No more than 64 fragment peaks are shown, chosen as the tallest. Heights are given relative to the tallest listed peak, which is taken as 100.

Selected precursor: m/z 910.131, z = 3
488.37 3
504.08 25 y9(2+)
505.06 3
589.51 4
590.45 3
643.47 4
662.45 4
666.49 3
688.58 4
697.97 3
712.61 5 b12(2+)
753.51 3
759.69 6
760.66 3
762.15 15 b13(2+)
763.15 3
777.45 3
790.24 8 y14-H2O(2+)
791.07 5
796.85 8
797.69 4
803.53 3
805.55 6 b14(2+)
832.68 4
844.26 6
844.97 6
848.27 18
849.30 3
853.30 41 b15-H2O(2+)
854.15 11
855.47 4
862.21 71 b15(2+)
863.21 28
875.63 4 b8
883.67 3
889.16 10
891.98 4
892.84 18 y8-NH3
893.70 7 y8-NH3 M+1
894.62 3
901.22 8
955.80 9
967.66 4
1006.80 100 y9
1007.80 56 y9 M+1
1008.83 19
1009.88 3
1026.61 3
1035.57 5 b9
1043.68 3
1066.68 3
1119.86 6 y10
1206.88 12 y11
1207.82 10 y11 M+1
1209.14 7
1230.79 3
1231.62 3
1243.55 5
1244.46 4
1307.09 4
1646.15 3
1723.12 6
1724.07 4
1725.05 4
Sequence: GKC[Propionamide]EEAGEC[Carbamidomethyl]PYQVSLPPLTIQLPK (35%); or other (65%)
Observed mass: 2727.371 Da

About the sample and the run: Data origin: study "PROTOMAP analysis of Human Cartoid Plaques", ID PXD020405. In terms of species, the sample is from Homo sapiens. Recorded for this sample: material: carotid atherosclerotic plaque tissue; clinical group: carotid atherosclerosis; method: SDS-PAGE in-gel tryptic digest, label-free LC-MS/MS; fraction: gel band 9. Proteins were subjected to digestion with trypsin. Ion dissociation was performed by CID. MS2 resolution: low (0.5 m/z tolerance).